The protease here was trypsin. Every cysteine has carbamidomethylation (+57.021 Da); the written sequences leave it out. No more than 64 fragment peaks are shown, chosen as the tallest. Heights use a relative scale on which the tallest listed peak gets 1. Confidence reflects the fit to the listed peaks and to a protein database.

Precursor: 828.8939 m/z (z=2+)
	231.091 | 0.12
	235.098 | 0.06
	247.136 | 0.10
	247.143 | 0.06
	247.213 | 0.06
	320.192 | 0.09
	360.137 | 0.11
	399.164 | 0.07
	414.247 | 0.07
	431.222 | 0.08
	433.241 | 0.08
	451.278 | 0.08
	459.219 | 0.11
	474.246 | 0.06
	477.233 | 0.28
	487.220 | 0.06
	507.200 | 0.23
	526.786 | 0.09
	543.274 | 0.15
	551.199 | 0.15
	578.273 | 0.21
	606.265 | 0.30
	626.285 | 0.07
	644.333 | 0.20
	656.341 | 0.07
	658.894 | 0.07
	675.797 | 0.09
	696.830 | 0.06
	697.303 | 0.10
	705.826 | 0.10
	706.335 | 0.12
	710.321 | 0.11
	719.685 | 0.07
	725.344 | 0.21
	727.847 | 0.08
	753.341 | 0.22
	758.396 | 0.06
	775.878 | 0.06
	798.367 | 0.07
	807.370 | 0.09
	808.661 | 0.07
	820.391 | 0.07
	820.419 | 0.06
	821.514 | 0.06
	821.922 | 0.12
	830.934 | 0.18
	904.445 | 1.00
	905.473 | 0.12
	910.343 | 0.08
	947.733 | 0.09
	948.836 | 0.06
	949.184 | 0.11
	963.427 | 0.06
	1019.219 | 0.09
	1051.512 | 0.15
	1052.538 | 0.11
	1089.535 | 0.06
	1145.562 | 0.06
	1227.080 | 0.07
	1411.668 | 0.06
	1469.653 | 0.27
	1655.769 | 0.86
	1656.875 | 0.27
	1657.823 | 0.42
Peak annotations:
  247.143 b2
  320.192 a3
  360.137 internal TEE
  414.247 y4
  459.219 b4-H2O
  477.233 b4
  606.265 b5
  644.333 y6
  696.830 y12-H2O(2+)
  705.826 y12(2+)
  725.344 a6
  753.341 b6
  820.391 parent-NH3(2+)
  904.445 y8
  1051.512 y9
Best match: VFTEEFPYTEARPA (90%)
Elemental formula: C77H109N17O24; Mass error: -6.0 ppm; Matched intensity: 34%; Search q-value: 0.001